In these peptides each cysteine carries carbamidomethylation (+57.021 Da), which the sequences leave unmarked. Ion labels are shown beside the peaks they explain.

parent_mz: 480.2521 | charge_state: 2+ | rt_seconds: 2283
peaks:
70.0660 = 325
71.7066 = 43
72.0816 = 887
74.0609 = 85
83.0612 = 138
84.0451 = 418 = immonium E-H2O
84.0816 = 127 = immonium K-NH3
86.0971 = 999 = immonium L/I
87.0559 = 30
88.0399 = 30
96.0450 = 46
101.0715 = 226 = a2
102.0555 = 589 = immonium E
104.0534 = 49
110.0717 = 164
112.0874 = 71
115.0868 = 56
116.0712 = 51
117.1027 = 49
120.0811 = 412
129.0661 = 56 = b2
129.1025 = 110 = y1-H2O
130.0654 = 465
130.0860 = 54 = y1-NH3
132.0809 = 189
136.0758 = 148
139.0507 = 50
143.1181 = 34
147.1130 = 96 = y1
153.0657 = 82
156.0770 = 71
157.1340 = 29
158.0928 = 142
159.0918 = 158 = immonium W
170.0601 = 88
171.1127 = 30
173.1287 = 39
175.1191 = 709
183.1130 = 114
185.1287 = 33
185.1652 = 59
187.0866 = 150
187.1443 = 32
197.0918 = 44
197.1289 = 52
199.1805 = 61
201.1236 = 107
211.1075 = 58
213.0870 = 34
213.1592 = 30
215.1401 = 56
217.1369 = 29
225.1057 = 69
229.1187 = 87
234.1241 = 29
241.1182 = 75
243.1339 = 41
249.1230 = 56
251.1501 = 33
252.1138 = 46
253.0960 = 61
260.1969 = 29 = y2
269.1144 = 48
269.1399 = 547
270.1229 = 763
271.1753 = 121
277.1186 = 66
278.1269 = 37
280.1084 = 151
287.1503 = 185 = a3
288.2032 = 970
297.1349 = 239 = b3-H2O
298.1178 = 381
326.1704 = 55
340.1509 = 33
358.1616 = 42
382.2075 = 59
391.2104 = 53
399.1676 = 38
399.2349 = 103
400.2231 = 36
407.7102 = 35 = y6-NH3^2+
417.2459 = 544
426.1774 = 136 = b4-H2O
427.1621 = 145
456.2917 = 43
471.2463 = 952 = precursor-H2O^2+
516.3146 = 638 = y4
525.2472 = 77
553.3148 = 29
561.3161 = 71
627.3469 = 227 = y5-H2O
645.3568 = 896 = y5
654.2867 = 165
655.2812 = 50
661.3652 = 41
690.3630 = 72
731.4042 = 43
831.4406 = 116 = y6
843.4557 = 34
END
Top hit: GAWEQQIK (highly likely)
Mods: none; Calculated monoisotopic mass: 958.4872 Da; Precursor error: +2.5 ppm; Share of listed intensity explained: 37%; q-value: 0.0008; Precursor neutral mass: 958.490 Da

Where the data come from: Enzymatic digestion was performed using trypsin. The fragments were produced by HCD.